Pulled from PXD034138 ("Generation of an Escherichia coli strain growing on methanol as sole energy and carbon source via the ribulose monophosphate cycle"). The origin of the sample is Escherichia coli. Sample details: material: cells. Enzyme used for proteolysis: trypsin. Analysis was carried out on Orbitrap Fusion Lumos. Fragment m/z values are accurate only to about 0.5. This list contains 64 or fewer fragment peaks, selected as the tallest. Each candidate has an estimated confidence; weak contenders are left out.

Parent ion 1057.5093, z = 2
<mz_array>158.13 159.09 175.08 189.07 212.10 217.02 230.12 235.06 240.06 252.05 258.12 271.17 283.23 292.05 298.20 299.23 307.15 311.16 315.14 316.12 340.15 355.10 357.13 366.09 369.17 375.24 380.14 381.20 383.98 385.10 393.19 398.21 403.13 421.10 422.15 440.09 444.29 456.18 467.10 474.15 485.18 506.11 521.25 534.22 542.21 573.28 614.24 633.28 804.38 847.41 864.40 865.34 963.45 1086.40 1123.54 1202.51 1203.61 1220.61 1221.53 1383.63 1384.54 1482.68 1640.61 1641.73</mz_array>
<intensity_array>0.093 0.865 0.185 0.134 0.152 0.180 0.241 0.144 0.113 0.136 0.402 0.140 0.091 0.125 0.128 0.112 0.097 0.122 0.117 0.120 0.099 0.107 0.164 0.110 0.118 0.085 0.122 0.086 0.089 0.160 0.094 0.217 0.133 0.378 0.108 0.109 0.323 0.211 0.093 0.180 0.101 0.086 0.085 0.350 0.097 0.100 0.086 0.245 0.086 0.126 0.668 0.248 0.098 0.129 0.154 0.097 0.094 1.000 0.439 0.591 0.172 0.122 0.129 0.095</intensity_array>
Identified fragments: 175.08 -> y1 +R, 444.29 -> y4 +IVG, 573.28 -> y5 +E, 864.40 -> y8 +PGH, 963.45 -> y9 +V, 1123.54 -> y10 +C[Carbamidomethyl], 1220.61 -> y11 +P, 1383.63 -> y12 +Y, 1482.68 -> y13 +V, 217.02 -> b2 +SE, 403.13 -> b3 +W, 474.15 -> b4 +A, 158.13 -> y1-NH3, 385.10 -> b3-H2O, 456.18 -> b4-H2O, 614.24 -> b6-H2O, 189.07 -> a2, 375.24 -> a3, 847.41 -> y8-NH3 or y16-H2O++, 159.09 -> imm W, 865.34 -> y8 M+1, 1221.53 -> y11 M+1, 1384.54 -> y12 M+1
Sequence: SEWAGTVYPC[Carbamidomethyl]VPGHEIVGR 99%
Formula: C94H140N26O28S; Error: -0.5 ppm; Matched intensity: 53%; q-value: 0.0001; Species: Escherichia coli